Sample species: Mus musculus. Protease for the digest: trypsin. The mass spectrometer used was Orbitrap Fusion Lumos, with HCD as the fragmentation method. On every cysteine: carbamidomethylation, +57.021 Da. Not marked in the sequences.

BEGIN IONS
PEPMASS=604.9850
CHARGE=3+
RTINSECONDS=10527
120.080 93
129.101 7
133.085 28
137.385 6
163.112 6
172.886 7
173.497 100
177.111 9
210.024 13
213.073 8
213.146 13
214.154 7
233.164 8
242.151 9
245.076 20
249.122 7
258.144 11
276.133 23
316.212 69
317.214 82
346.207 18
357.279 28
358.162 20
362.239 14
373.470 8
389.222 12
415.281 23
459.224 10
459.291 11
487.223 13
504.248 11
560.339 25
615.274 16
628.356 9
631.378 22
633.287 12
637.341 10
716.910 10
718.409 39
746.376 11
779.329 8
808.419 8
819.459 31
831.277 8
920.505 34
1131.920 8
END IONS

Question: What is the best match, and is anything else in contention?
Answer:
1. EDLFQIFTTSATLAQK (prob. 0.99)

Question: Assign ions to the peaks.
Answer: 120.08 -> imm F, 718.41 -> y7+, 920.51 -> y9+, 819.46 -> y8+, 560.34 -> y5+, 631.38 -> y6+, 358.16 -> b3+, 245.08 -> b2+, 346.21 -> y3+, 615.27 -> b5-H2O+, 487.22 -> b4-H2O+, 633.29 -> b5+, 746.38 -> b6+, 459.29 -> y4+, 258.14 -> y2-NH3+, 504.25 -> int. DLFQ, 129.10 -> y1-H2O+

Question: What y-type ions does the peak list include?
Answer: y3, y4, y5, y6, y7, y8 and y9.

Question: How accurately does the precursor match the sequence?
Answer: The theoretical value, m/z 604.9841, yields a relative error of +1.5 ppm.

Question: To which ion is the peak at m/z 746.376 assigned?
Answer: m/z 746.376 is due to b6+, that is, the first 6 residues (EDLFQI), charge 1+.